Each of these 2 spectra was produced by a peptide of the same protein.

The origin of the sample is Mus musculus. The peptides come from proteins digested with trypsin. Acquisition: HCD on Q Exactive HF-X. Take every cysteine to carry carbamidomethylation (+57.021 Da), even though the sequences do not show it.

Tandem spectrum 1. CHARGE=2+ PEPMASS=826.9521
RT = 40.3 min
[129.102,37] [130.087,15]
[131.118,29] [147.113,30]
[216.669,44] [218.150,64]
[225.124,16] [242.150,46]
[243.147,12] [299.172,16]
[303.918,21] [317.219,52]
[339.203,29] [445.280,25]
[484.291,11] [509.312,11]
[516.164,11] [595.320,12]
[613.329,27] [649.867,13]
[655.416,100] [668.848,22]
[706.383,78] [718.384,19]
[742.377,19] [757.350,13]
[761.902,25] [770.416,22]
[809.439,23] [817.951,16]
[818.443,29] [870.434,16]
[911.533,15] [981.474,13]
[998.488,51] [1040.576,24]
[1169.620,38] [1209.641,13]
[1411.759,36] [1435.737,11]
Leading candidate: LQGGKEEQQPLQVAK (very high, 99%)
Annotated peaks:
[129.102,37] [y1-H2O] [130.087,15] [y1-NH3]
[131.118,29] [n/a] [147.113,30] [y1]
[216.669,44] [n/a] [218.150,64] [y2]
[225.124,16] [b2-NH3] [242.150,46] [b2]
[243.147,12] [int. GGK] [299.172,16] [b3]
[303.918,21] [n/a] [317.219,52] [y3]
[339.203,29] [int. QPL] [445.280,25] [y4]
[484.291,11] [b5] [509.312,11] [int. PLQVA]
[516.164,11] [n/a] [595.320,12] [b6-H2O]
[613.329,27] [b6] [649.867,13] [n/a]
[655.416,100] [y6] [668.848,22] [b12++]
[706.383,78] [y13++] [718.384,19] [b13++]
[742.377,19] [b7] [757.350,13] [n/a]
[761.902,25] [y14-NH3++] [770.416,22] [y14++]
[809.439,23] [n/a] [817.951,16] [precursor-H2O++]
[818.443,29] [precursor-NH3++] [870.434,16] [b8]
[911.533,15] [y8] [981.474,13] [b9-NH3]
[998.488,51] [b9] [1040.576,24] [y9]
[1169.620,38] [y10] [1209.641,13] [n/a]
[1411.759,36] [y13] [1435.737,11] [n/a]

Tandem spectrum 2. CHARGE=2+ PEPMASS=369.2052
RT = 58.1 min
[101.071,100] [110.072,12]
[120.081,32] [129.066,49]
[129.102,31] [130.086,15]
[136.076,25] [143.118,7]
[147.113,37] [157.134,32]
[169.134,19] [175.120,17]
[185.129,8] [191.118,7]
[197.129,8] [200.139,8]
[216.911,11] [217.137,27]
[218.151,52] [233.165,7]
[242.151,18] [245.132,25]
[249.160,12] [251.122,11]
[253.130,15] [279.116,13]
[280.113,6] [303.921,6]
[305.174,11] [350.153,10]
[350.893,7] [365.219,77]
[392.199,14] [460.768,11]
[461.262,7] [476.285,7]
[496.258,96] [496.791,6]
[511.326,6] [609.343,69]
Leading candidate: GALMFAK (very high, 99%)
Annotated peaks:
[101.071,100] [a2] [110.072,12] [n/a]
[120.081,32] [immonium F] [129.066,49] [b2]
[129.102,31] [y1-H2O] [130.086,15] [y1-NH3]
[136.076,25] [n/a] [143.118,7] [n/a]
[147.113,37] [y1] [157.134,32] [int. AL-CO]
[169.134,19] [n/a] [175.120,17] [n/a]
[185.129,8] [int. AL] [191.118,7] [n/a]
[197.129,8] [n/a] [200.139,8] [y2-H2O]
[216.911,11] [n/a] [217.137,27] [int. LM-CO]
[218.151,52] [y2] [233.165,7] [n/a]
[242.151,18] [b3] [245.132,25] [int. LM]
[249.160,12] [n/a] [251.122,11] [int. MF-CO]
[253.130,15] [n/a] [279.116,13] [int. MF]
[280.113,6] [n/a] [303.921,6] [n/a]
[305.174,11] [y5++] [350.153,10] [int. MFA]
[350.893,7] [n/a] [365.219,77] [y3]
[392.199,14] [int. LMF] [460.768,11] [n/a]
[461.262,7] [n/a] [476.285,7] [n/a]
[496.258,96] [y4] [496.791,6] [n/a]
[511.326,6] [n/a] [609.343,69] [y5]

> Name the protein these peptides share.
Synaptopodin-2 (Synpo2, Q91YE8).

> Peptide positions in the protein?
LQGGKEEQQPLQVAK (21-35), GALMFAK (484-490).

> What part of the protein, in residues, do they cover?
22 out of 1087 residues (2%).